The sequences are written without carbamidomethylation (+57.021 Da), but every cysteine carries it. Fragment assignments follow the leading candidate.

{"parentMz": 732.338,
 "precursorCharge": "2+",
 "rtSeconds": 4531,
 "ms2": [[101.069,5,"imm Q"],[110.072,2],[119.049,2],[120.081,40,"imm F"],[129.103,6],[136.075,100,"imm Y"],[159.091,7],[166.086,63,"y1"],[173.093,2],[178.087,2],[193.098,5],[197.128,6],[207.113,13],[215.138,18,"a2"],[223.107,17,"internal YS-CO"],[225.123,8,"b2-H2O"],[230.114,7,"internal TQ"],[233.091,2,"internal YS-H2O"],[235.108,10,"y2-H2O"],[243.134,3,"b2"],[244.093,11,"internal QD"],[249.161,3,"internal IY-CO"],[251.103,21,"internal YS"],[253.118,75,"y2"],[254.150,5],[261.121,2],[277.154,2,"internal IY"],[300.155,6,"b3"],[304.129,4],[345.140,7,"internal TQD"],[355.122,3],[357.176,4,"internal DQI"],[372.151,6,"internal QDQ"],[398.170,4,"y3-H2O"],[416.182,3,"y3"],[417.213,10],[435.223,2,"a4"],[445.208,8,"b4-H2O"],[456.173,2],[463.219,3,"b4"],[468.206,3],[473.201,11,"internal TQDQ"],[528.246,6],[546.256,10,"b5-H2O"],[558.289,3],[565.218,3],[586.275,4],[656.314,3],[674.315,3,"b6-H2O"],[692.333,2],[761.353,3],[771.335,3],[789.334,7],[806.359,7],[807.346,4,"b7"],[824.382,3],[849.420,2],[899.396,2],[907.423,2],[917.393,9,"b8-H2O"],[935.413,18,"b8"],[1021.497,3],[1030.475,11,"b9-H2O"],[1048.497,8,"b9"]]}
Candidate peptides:
- ELGYTQDQIYSF [very strong, 99%]
Modifications: none
Theoretical neutral mass: 1462.6616 Da
Intensity explained: 80%
From protein: NADH-cytochrome b5 reductase (SMACR_03076, A0A8S8ZR34)
Taxon: Sordaria macrospora
Termini: one end was not made by the enzyme
Residues the ladder does not order: E1-L2, T5-D7

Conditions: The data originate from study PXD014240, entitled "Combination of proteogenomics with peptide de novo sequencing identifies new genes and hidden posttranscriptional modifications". The biological source of the sample is Sordaria macrospora. Experimental condition: strain: R19027 (wild type); genotype: wild type; genome: PRJNA391581; material: mycelium; time: 7 days; medium: BMM liquid medium; method: trypsin digestion, pH 8. Digested with trypsin.